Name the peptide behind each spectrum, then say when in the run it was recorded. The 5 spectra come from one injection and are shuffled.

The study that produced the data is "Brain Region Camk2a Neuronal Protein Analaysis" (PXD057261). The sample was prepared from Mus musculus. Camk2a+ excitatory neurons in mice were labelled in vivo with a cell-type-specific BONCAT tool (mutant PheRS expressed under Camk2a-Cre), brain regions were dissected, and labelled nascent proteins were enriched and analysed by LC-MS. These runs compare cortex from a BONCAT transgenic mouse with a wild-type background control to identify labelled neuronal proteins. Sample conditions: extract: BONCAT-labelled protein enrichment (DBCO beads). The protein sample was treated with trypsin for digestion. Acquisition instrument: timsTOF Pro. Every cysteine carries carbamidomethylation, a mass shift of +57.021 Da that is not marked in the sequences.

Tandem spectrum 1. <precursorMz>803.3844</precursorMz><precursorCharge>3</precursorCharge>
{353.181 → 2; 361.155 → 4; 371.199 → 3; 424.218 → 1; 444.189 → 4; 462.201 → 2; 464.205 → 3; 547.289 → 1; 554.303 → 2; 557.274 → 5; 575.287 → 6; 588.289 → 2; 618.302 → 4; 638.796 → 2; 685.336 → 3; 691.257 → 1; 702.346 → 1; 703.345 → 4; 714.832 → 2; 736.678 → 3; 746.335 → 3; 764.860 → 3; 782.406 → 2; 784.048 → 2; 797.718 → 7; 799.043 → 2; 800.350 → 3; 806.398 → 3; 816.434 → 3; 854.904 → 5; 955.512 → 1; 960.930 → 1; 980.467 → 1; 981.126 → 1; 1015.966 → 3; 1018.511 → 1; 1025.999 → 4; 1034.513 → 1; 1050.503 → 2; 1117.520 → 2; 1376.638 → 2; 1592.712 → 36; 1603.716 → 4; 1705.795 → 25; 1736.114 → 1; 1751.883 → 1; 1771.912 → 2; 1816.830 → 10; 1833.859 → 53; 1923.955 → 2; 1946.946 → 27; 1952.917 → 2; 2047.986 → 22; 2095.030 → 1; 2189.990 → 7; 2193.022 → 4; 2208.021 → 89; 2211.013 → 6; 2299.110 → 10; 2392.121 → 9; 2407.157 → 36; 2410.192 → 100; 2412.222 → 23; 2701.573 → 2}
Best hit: SICTLQITDTTGSHQFPAM(ox)QR, high, 98%
Annotation: {"361.155": "b3", "444.189": "b4-H2O", "462.201": "b4", "547.289": "a5", "554.303": "y5-CH4SO", "557.274": "b5-H2O", "575.287": "b5", "618.302": "y5", "685.336": "b6-H2O", "703.345": "b6", "736.678": "y19^3", "746.335": "y13^2", "816.434": "b7", "1117.520": "y9", "1376.638": "y12", "1592.712": "y14", "1705.795": "y15", "1816.830": "y16-NH3", "1833.859": "y16", "1946.946": "y17", "2047.986": "y18", "2189.990": "y19-H2O", "2208.021": "y19"}
Elution time: 17.2 minutes

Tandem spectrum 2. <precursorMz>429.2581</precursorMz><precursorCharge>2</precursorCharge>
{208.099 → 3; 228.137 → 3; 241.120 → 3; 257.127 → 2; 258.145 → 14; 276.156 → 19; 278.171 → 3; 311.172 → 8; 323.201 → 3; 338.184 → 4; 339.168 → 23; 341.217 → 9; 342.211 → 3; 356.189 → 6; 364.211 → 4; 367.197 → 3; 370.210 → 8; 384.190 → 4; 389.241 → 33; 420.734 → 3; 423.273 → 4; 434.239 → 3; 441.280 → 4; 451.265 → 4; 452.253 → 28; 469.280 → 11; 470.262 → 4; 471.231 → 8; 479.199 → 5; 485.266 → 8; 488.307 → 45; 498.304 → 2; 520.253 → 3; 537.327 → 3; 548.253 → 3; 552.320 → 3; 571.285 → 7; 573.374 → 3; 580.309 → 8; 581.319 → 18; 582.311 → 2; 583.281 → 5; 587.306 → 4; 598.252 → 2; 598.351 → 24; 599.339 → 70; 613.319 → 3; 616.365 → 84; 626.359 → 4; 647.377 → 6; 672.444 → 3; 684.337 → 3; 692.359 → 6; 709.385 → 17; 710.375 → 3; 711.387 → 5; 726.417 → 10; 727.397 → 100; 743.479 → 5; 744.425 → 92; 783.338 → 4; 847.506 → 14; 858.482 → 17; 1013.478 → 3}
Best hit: LQQVLEK, high, 99%
Annotation: {"228.137": "QV internal", "257.127": "QQ internal", "258.145": "y2-H2O", "276.156": "y2", "341.217": "QVL internal", "342.211": "a3", "370.210": "b3", "389.241": "y3", "441.280": "a4", "451.265": "b4-H2O", "452.253": "b4-NH3", "469.280": "b4", "470.262": "QVLE internal", "488.307": "y4", "598.351": "y5-H2O", "599.339": "y5-NH3", "616.365": "y5", "726.417": "y6-H2O", "727.397": "y6-NH3", "744.425": "y6"}
Elution time: 9.4 minutes

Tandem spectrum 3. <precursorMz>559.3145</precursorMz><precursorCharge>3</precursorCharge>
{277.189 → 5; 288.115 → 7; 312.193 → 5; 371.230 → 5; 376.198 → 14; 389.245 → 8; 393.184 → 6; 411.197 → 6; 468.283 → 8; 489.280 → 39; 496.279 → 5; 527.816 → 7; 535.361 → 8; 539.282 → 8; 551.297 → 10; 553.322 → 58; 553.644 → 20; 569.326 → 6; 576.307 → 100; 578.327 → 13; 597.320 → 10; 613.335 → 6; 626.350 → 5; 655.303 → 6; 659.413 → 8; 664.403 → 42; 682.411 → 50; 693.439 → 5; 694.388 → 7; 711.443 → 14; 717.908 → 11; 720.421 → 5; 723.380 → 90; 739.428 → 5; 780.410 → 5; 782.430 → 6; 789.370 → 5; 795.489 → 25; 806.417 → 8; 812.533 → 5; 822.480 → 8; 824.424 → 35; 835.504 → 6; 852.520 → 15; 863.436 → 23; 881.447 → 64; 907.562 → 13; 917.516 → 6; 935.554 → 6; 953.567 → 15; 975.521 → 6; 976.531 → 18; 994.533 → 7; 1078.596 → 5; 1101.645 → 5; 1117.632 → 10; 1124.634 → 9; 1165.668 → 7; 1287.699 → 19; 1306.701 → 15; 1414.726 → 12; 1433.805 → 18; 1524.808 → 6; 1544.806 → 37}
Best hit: LEKPLTIGTFSLNSR, high, 99%
Annotation: {"312.193": "PLT internal", "371.230": "b3", "376.198": "y3", "389.245": "b7-H2O^2", "468.283": "b4", "489.280": "y4", "539.282": "y10-H2O^2", "553.322": "prec-H2O^3", "553.644": "prec-NH3^3", "576.307": "y5", "664.403": "b6-H2O", "682.411": "b6", "723.380": "y6", "795.489": "b7", "806.417": "y7-H2O", "824.424": "y7", "835.504": "b8-NH3", "852.520": "b8", "863.436": "y8-H2O", "881.447": "y8", "935.554": "b9-H2O", "953.567": "b9", "976.531": "y9-H2O", "994.533": "y9", "1287.699": "y12-H2O", "1433.805": "y13"}
Elution time: 21.1 minutes

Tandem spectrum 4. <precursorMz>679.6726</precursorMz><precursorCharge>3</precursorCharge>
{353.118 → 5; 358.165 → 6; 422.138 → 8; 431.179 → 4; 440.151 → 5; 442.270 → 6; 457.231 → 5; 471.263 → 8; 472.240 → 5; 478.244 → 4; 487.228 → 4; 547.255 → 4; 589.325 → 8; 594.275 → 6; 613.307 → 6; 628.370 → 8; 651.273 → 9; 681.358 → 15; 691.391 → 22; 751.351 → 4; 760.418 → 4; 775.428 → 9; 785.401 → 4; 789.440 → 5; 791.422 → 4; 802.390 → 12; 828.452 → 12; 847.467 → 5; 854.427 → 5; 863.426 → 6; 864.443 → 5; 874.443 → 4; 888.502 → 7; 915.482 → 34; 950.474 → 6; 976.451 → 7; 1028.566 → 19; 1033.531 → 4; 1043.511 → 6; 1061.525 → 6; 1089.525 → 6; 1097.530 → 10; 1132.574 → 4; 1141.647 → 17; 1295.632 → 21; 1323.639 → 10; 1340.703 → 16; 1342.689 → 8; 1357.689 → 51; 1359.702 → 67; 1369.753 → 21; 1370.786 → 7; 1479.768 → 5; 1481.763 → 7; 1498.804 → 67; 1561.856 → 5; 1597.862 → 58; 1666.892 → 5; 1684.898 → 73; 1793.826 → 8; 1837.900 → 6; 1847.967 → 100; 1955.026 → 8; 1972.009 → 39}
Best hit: (ac)-M(ox)YSVEDLLISHGYKPAR, high, 99%
Annotation: {"353.118": "b2", "422.138": "b3-H2O", "431.179": "SVED internal", "440.151": "b3", "457.231": "VEDL internal", "691.391": "y6", "828.452": "y7", "915.482": "y8", "1028.566": "y9", "1141.647": "y10", "1369.753": "y12", "1481.763": "y13-NH3", "1498.804": "y13", "1597.862": "y14", "1666.892": "y15-H2O", "1684.898": "y15", "1847.967": "y16"}
Elution time: 23.8 minutes

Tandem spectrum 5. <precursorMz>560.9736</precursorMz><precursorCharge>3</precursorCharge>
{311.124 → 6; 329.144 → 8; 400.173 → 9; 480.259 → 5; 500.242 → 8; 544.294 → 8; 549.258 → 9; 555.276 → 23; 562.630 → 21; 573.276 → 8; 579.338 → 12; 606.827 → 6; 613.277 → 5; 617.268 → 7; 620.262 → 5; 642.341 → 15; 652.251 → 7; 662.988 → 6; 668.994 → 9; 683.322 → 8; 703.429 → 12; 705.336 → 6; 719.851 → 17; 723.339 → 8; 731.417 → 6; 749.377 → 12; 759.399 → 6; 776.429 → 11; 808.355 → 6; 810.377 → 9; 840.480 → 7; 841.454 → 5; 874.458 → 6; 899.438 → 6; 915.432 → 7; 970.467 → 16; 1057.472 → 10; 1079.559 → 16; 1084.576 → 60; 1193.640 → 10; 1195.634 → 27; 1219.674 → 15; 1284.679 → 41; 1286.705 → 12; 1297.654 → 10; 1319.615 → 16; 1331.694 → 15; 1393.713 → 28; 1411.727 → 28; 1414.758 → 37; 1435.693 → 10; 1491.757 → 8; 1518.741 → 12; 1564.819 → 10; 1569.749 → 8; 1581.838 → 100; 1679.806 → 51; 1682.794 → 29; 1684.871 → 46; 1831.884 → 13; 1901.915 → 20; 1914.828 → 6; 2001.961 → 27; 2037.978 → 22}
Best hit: VGLQAQPM(ox)HSELVKK, high, 99%
Annotation: {"606.827": "y10^2", "642.341": "y11^2", "703.429": "y6", "759.399": "b14-NH3^2", "840.480": "y7", "1084.576": "y9", "1219.674": "y11-CH4SO", "1393.713": "y12-H2O", "1411.727": "y12", "1564.819": "y14-NH3", "1581.838": "y14"}
Elution time: 9.0 minutes